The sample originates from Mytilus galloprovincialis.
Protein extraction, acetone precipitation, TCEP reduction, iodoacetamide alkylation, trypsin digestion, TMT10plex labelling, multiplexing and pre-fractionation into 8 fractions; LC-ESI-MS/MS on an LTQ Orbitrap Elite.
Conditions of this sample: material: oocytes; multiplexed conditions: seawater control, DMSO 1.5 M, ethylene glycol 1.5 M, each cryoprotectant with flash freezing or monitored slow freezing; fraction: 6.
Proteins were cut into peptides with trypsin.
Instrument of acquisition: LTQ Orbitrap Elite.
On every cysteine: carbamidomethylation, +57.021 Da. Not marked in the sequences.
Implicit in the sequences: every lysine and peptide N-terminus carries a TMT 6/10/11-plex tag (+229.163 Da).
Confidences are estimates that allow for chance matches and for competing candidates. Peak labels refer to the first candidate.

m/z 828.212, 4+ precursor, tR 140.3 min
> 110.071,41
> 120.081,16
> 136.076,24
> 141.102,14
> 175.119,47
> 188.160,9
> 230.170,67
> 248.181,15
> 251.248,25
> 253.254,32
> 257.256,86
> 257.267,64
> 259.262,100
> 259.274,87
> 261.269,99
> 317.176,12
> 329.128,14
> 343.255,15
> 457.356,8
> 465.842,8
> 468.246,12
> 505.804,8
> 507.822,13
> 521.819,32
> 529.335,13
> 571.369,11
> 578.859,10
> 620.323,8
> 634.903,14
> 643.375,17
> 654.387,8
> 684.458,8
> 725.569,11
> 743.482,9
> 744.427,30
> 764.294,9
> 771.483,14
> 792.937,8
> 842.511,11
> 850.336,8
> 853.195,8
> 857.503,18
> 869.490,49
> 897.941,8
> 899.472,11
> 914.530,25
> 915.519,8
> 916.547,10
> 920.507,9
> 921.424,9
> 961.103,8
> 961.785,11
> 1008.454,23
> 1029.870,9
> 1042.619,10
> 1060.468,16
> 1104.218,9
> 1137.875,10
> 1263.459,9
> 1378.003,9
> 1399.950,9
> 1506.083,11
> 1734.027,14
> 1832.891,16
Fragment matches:
175.12: y1 +R
869.49: y7
792.94: y11^2
521.82: b5^2
634.90: b7^2 +IL
920.51: b13^2
136.08: Y immonium
230.17: tag ion
Peptide candidates:
  TKPQEILLGGDDNKEDAYIAYLR (90%)
Modified residues: only the fixed ones; Bond coverage: 6 of 22; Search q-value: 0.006; Protein match: Amyloid beta A4 protein (MGAL_10B044903, A0A8B6FT12); Position in protein: 209-231; Observed mass: 3308.819 Da